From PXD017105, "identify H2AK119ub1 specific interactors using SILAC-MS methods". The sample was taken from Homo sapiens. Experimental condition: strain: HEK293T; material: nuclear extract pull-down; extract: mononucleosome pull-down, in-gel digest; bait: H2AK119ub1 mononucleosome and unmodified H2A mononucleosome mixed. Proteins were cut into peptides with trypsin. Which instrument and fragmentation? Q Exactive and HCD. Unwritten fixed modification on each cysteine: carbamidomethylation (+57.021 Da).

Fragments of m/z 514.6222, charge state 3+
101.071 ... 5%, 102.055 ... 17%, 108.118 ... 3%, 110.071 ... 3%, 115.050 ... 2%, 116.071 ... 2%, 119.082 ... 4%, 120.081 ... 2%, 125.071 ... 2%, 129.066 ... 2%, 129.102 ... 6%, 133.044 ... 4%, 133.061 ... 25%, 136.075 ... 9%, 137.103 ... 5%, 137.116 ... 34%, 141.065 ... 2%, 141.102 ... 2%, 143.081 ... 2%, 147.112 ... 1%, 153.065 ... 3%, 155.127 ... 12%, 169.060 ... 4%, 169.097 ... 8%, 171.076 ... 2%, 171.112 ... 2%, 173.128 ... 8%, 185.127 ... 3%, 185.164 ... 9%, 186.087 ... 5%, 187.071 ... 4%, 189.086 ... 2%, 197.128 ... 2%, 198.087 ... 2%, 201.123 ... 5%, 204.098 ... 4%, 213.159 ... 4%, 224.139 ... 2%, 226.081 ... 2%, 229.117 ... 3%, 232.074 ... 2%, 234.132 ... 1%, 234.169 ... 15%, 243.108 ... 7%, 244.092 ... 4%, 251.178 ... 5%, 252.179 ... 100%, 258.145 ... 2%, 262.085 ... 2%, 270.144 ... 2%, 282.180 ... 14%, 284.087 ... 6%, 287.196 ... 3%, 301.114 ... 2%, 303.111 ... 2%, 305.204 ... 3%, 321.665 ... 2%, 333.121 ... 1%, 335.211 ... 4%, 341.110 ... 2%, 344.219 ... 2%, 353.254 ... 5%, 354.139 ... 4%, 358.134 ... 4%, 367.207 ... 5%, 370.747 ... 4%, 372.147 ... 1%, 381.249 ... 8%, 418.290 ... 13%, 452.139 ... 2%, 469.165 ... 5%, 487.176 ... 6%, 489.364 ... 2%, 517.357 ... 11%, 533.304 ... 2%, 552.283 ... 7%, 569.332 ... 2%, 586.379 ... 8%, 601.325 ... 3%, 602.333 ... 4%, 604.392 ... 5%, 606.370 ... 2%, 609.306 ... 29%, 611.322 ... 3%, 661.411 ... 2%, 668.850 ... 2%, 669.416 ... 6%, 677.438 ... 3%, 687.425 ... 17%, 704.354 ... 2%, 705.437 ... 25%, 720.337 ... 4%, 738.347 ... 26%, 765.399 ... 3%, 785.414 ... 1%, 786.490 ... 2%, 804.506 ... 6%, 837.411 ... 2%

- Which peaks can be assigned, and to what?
  155.127 y1 +K(+8.01)
252.179 y2 +P
367.207 y3 +D
552.283 y5 +GQ
609.306 y6 +G
738.347 y7 +E
837.411 y8 +V
234.169 b2 +K(+8.01)P
305.204 b3 +A
418.290 b4 +L
517.357 b5 +V
604.392 b6 +S
705.437 b7 +T
804.506 b8 +V
137.116 y1-18
720.337 y7-18
287.196 b3-18
586.379 b6-18
687.425 b7-18
344.219 b7-18(2+)
786.490 b8-18
489.364 a5
677.438 a7
115.050 GG internal
141.102 PA-28 internal
169.060 EG-18 internal
169.097 PA internal
171.076 ST-18 internal
173.128 TV-28 internal
185.127 AL internal
185.164 LV-28 internal
186.087 GQ internal
187.071 EG internal
189.086 ST internal
201.123 TV internal
213.159 LV internal
229.117 VE internal
243.108 GGQ internal
244.092 QD internal
282.180 PAL internal
301.114 GQD internal
358.134 GGQD internal
372.147 EGGQ internal
381.249 PALV internal
101.071 Q immonium
102.055 E immonium

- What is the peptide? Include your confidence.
  K(+8.01)PALVSTVEGGQDPK(+8.01), confident, 99%

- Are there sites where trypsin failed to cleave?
  Zero missed sites.